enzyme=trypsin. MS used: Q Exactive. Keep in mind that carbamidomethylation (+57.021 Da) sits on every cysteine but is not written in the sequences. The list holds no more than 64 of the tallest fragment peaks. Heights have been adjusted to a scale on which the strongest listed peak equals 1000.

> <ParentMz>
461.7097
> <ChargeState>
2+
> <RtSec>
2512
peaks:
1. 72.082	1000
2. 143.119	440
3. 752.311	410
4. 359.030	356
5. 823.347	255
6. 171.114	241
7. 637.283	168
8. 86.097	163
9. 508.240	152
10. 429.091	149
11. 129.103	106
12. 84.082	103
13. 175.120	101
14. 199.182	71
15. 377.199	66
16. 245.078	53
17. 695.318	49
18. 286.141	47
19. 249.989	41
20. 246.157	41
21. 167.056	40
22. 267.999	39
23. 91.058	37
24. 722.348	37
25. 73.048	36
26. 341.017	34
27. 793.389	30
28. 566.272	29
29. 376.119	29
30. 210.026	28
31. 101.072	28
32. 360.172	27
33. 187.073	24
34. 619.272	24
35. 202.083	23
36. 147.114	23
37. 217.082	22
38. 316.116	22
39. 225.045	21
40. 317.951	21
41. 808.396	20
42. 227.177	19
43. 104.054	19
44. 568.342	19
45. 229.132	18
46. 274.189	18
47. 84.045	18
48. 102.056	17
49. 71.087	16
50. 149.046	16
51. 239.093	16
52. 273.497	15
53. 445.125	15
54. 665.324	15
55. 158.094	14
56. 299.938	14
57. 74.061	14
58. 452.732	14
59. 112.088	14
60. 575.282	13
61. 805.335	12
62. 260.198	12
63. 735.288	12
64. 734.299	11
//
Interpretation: VADEMMAR
Reliability: very high
Not ruled out: none in contention
Chemical formula: C36H63N11O13S2; Monoisotopic mass: 921.4048 Da; Precursor error: +0.0 ppm; Bond coverage: 7 of 7
Peak annotations: 72.08 Imm-V, 143.12 a2, 752.31 y6, 823.35 y7, 171.11 b2, 637.28 y5, 508.24 y4, 175.12 y1, 377.20 y3, 245.08 int. DE, 286.14 b3, 246.16 y2, 376.12 int. DEM, 360.17 y3-NH3, 187.07 int. AD, 619.27 y5-H2O, 217.08 int. DE-CO, 316.12 int. ADE, 104.05 Imm-M, 229.13 y2-NH3, 84.05 Imm-E-H2O, 102.06 Imm-E, 158.09 y1-NH3, 112.09 Imm-R-NH3, 805.34 y7-H2O, 735.29 y6-NH3, 734.30 y6-H2O